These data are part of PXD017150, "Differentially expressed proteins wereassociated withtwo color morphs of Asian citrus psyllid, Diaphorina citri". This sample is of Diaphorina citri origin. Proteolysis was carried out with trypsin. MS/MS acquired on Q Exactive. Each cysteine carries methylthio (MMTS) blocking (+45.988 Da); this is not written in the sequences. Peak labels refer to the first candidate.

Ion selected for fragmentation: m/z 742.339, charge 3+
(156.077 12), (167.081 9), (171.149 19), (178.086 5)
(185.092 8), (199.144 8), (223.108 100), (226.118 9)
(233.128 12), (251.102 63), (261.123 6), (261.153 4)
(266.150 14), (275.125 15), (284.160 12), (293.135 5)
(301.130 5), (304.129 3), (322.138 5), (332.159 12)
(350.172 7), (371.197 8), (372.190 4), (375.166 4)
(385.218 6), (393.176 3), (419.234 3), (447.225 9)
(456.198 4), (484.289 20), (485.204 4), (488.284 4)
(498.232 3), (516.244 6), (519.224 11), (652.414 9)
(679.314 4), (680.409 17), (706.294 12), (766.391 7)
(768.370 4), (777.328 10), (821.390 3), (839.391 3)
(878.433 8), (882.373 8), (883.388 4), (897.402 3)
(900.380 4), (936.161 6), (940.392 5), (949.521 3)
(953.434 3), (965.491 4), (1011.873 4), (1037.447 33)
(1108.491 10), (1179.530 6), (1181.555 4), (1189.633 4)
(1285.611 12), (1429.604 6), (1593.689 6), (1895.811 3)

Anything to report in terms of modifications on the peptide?
No, none to report.

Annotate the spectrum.
y1 +H at 156.077, y2 +H at 293.135, y3 +Y at 456.198, y5 +SY at 706.294, y6 +A at 777.328, y7 +Y at 940.392, y8 +P at 1037.447, y8++ at 519.224, y9 +A at 1108.491, y10 +A at 1179.530, y12 +SY at 1429.604, b2 +SY at 251.102, b3 +V at 350.172, b4 +P at 447.225, b12 at 1285.611, y2-H2O at 275.125, b3-H2O at 332.159, b5-H2O at 516.244, a2 at 223.108, internal PS-H2O at 167.081, internal PS at 185.092, internal PY-CO at 233.128, internal PY at 261.123, internal VPS-H2O at 266.150, internal VPS at 284.160, internal YH at 301.130, internal SYA-H2O at 304.129, internal SYA at 322.138, internal SYAA at 393.176, internal YSYA at 485.204

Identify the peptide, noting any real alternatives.
SYVPSVYSYAAPYASYYHH
P(correct): 99%
Alternative assignments: none

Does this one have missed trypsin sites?
None.

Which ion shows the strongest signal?
The m/z 223.108 peak is a2, meaning the first 2 residues (SY), charge 1+, minus CO.

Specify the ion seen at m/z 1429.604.
m/z 1429.604 is y12: the last 12 residues (SYAAPYASYYHH), charge 1+.

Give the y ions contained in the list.
y1, y2, y3, y5, y6, y7, y8, y9, y10 and y12.